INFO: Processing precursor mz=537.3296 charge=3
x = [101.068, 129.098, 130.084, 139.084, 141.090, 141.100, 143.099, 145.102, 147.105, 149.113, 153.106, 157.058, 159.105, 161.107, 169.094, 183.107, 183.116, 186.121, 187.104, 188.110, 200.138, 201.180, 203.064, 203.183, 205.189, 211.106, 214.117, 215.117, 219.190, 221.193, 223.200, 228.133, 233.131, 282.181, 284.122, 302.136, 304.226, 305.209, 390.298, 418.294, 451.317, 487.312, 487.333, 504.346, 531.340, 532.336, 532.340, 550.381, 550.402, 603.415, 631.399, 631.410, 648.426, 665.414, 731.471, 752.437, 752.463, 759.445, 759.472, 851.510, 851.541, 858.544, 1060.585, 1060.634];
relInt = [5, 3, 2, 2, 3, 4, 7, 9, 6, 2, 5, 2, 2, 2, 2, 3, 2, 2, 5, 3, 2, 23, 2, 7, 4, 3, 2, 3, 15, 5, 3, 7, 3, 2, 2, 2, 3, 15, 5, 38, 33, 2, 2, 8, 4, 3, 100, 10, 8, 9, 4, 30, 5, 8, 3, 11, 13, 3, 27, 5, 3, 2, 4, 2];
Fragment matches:
y1+ +K(+304.21): 451.317
y2+ +V: 550.381
y3+ +D: 665.414
y4+ +S: 752.437
y5+ +V: 851.510
b1+ +(+304.21)-L: 418.294
b2+ +N: 532.340
b3+ +V: 631.410
b4+ +Q: 759.472
b5+ +V: 858.544
b7+ +SD: 1060.585
y7-H2O+: 1060.634
a1+: 390.298
a2+: 504.346
a3+: 603.415
a4+: 731.471
int. VQ-CO: 200.138
int. SD: 203.064
int. NV: 214.117
int. VQ: 228.133
int. VSD-H2O: 284.122
int. VSD: 302.136
Hits: {"(+304.21)-LNVQVSDVK(+304.21)": "firm"}
Modifications: an iTRAQ 8-plex tag on the N-terminus and an iTRAQ 8-plex tag on K9
Elemental formula: C57[13C]14H124N18[15N]2O21
Precursor mass error: +0.6 ppm
Explained intensity: 60%
Backbone bonds with an ion: 8 of 8
Precursor neutral mass: 1608.967 Da
Residues the ladder does not order: none

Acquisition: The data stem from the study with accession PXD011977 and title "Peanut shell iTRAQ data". Sample organism: Arachis hypogaea. The sample: run type: fraction series; material: shell; extract: high-pH reversed-phase peptide fraction; itraq channels: mixed treatment conditions. Enzyme: trypsin. Data were collected on TripleTOF 5600.